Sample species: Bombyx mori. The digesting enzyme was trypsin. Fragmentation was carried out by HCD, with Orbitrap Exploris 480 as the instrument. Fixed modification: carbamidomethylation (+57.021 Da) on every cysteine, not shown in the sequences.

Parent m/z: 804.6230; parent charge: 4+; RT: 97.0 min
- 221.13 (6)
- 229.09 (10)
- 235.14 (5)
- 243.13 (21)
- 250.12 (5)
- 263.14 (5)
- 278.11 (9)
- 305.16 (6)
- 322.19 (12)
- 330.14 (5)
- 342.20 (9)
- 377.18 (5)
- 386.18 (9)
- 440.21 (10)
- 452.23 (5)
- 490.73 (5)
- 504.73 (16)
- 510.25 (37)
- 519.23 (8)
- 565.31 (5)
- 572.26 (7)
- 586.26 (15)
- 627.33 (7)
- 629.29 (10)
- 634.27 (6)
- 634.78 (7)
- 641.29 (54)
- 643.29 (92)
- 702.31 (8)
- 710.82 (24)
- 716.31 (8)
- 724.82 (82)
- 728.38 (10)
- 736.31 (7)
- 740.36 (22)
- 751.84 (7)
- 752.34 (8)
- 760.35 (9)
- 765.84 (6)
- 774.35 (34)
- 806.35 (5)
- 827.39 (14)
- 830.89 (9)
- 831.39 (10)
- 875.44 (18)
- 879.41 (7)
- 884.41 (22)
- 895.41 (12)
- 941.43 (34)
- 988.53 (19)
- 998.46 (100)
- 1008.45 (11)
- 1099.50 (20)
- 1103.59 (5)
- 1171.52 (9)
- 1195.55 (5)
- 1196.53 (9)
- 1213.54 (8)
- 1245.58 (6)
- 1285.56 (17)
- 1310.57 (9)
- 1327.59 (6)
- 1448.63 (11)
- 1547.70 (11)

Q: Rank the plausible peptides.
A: {"FTHLQHDEYNYVIEVNNTGGGSVMGMFR": "99%"}

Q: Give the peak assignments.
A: a2 (221.13), NN internal (229.09), YV-CO internal (235.14), IE internal (243.13), YN-CO internal (250.12), YV internal (263.14), YN internal (278.11), y2-NH3 (305.16), y2 (322.19), NNT internal (330.14), VIE internal (342.20), NYV internal (377.18), b3 (386.18), b7++ (440.21), b8++ (504.73), y4 (510.25), b9++ (586.26), b5 (627.33), b10-H2O++ (634.27), b10-NH3++ (634.78), y5 (641.29), b10++ (643.29), b11-NH3++ (716.31), b11++ (724.82), y6 (740.36), b12-NH3++ (765.84), b12++ (774.35), y7 (827.39), b13++ (830.89), b13++ isotope (831.39), b7 (879.41), y8 (884.41), b14++ (895.41), y9 (941.43), y10 (998.46), b8 (1008.45), y11 (1099.50), b9 (1171.52), y12-NH3 (1196.53), y12 (1213.54), b10 (1285.56), y13-NH3 (1310.57), y13 (1327.59), b11 (1448.63), b12 (1547.70)

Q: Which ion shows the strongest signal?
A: The ion y10 accounts for m/z 998.46: the last 10 residues (GGGSVMGMFR), charge 1+.

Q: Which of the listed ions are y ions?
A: y2, y4, y5, y6, y7, y8, y9, y10, y11, y12 and y13.

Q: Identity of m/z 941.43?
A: Assignment for m/z 941.43: y9, i.e. the last 9 residues (GGSVMGMFR), charge 1+.

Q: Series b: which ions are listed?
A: b3, b5, b7, b8, b9, b10, b11, b12, b13 and b14.